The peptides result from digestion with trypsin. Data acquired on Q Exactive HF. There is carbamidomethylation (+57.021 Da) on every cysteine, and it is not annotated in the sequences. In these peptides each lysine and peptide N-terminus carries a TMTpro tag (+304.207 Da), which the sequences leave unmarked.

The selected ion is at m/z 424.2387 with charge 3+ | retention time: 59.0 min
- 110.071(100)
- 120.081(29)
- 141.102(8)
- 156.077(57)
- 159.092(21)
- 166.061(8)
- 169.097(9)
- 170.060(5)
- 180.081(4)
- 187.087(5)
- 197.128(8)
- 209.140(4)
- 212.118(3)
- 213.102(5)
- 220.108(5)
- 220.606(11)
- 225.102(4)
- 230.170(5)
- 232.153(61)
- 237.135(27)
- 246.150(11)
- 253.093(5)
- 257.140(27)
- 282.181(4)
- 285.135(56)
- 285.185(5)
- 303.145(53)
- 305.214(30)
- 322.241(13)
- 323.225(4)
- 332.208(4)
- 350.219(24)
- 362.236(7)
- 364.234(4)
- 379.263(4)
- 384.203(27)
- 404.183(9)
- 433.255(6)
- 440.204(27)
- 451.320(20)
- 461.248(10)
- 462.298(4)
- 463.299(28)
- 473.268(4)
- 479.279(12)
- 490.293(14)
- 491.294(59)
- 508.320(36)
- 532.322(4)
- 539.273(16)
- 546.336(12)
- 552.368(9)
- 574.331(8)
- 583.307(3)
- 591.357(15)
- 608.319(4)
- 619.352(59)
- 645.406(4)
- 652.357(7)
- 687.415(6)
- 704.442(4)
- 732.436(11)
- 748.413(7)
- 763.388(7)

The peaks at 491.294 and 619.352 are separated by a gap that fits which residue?
Between the peaks lies a gap of 128.058, matching glutamine (Q), for which the residue mass is 128.059.

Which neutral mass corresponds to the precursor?
1269.694 Da, obtained as 3 × (m/z − 1.00728).

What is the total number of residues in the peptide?
Residues: 7.

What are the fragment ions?
y1 (156.077) | y2 (303.145) | y3 (440.204) | y3++ (220.606) | y4 (539.273) | y5 (652.357) | b1 (491.294) | b2 (619.352) | b3 (732.436) | y2-H2O (285.135) | y6-NH3 (763.388) | a1 (463.299) | a2 (591.357) | a3 (704.442) | internal VH-CO (209.140) | internal VH (237.135) | internal IVH (350.219) | internal VHF (384.203) | imm H (110.071) | imm F (120.081) | imm W (159.092) | cleaved tag (305.214)

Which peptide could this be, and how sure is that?
WQIVHFH
Chance of being right: 99%

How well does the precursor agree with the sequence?
The calculated m/z comes out at 424.2387, for an error of 0.0 ppm.